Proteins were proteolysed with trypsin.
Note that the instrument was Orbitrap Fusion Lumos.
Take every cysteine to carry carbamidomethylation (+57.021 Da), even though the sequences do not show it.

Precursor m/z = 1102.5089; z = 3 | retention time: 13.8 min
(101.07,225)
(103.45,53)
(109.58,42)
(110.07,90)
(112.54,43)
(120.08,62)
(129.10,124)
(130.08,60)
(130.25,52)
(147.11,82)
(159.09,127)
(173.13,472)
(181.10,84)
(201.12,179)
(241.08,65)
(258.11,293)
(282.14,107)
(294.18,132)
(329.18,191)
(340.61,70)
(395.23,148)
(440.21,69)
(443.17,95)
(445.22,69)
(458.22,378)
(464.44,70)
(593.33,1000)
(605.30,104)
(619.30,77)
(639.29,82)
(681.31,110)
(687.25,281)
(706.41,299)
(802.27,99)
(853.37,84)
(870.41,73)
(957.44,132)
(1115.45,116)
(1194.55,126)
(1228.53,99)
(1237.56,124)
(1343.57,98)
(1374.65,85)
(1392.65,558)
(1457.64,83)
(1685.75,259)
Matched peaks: [(147.11, "y1"), (294.18, "y2"), (395.23, "y3"), (593.33, "y5"), (706.41, "y6"), (1194.55, "y10"), (1392.65, "y12"), (201.12, "b2"), (329.18, "b3"), (458.22, "b4"), (619.30, "b11++"), (1685.75, "b14"), (957.44, "b16++"), (129.10, "y1-H2O"), (130.08, "y1-NH3"), (639.29, "y11-H2O++"), (1374.65, "y12-H2O"), (440.21, "b4-H2O"), (173.13, "a2"), (258.11, "internal-QE"), (443.17, "internal-DPTE"), (687.25, "internal-PTEDED"), (101.07, "imm(Q)"), (110.07, "imm(H)"), (120.08, "imm(F)"), (159.09, "imm(W)")]
Proposed peptide: SLQEIGDKNDHWFDIDPTEDEDLPTTFK
Match probability: 0.90
Chemical formula: C146H213N35O53 | Bonds covered: 12 of 27 | Neutral mass: 3304.505 Da | Residues the ladder does not order: S1-L2, I5-H11, W12-D14, I15-D16, P17-T18, E19-D22, P24-T25